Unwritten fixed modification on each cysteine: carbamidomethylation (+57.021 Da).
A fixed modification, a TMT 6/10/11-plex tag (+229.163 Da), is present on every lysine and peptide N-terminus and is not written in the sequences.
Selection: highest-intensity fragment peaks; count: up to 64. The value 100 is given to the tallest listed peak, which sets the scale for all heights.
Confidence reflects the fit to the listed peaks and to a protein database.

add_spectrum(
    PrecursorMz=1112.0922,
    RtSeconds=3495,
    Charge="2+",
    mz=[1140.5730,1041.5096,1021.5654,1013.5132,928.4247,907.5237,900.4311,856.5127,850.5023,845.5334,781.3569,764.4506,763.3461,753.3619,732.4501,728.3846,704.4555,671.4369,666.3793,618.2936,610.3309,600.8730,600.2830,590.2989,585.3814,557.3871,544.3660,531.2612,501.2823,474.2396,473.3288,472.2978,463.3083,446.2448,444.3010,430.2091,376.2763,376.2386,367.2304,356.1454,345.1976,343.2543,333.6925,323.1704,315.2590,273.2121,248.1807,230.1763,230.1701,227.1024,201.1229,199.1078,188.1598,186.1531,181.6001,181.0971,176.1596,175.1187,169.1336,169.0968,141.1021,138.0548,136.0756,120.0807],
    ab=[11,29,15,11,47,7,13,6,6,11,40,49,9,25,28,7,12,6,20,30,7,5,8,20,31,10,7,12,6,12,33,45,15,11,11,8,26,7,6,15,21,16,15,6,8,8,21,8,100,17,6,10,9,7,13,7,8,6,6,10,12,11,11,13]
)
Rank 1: DEGSYFLVYGVPGFSK (0.99)
Formula: C100[13C]8H157N19[15N]2O29
Monoisotopic mass: 2222.1665 Da
Share of listed intensity explained: 50%
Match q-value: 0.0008
Protein's organism: Rattus norvegicus
Measured neutral mass: 2222.170 Da
Fragment annotation: 120.0807 [immonium F] | 136.0756 [immonium Y] | 230.1701 [tag ion] | 345.1976 [b1] | 376.2763 [y1] | 446.2448 [a2] | 463.3083 [y2] | 474.2396 [b2] | 531.2612 [b3] | 590.2989 [a4] | 600.2830 [b4-18] | 618.2936 [b4] | 753.3619 [a5] | 763.3461 [b5-18] | 764.4506 [y5] | 781.3569 [b5] | 900.4311 [a6] | 928.4247 [b6] | 1013.5132 [a7] | 1041.5096 [b7] | 1140.5730 [b8]

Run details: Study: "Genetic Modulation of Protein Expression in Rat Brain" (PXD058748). The sample is from Rattus norvegicus. Sample conditions: material: whole brain. The digest was prepared with trypsin. MS instrument: Orbitrap Fusion | fragmentation: HCD.